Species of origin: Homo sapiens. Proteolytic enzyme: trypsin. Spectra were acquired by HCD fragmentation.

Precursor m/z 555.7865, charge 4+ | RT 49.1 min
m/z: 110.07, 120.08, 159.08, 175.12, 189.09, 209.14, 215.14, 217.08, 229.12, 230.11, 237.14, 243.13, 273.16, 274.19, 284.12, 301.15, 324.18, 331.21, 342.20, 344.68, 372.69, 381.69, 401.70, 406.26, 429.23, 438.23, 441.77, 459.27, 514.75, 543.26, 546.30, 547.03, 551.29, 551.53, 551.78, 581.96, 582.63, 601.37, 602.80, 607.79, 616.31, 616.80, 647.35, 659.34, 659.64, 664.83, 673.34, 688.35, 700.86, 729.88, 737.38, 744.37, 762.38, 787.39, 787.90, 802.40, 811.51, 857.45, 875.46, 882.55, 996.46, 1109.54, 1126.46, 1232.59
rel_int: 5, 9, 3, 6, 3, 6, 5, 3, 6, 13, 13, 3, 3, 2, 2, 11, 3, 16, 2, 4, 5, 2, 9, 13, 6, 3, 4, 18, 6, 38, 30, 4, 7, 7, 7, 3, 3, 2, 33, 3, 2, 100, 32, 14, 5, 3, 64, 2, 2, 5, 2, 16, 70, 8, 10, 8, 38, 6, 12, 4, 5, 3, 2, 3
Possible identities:
1. HVAATAHNPQ[Deamidated]GFLIDTSQGVR (confidence 98%)
Molecular formula: C96H150N30O31
Theoretical neutral mass: 2219.1083 Da
Mass error: +3.9 ppm
Protein's organism: Homo sapiens
Measured neutral mass: 2219.117 Da
Residues whose order the peaks leave open: H1-V2, A3-H7, P9-Q10
Annotated peaks: 175.12 [y1], 274.19 [y2], 331.21 [y3], 459.27 [y4], 546.30 [y5], 647.35 [y6], 324.18 [y6++], 762.38 [y7], 381.69 [y7++], 875.46 [y8], 438.23 [y8++], 237.14 [b2], 688.35 [b7], 344.68 [b7++], 802.40 [b8], 401.70 [b8++], 514.75 [b10++], 543.26 [b11++], 1232.59 [b12], 616.80 [b12++], 673.34 [b13++], 729.88 [b14++], 787.39 [b15++], 744.37 [y7-H2O], 372.69 [y7-H2O++], 857.45 [y8-H2O], 429.23 [y8-H2O++], 700.86 [y13-H2O++], 607.79 [b12-H2O++], 209.14 [a2], 189.09 [internal TS], 217.08 [internal DT], 229.12 [internal ID], 284.12 [internal PQ[Deamidated]G], 342.20 [internal LID], 110.07 [H immonium], 120.08 [F immonium], 787.90 [b15++ isotope]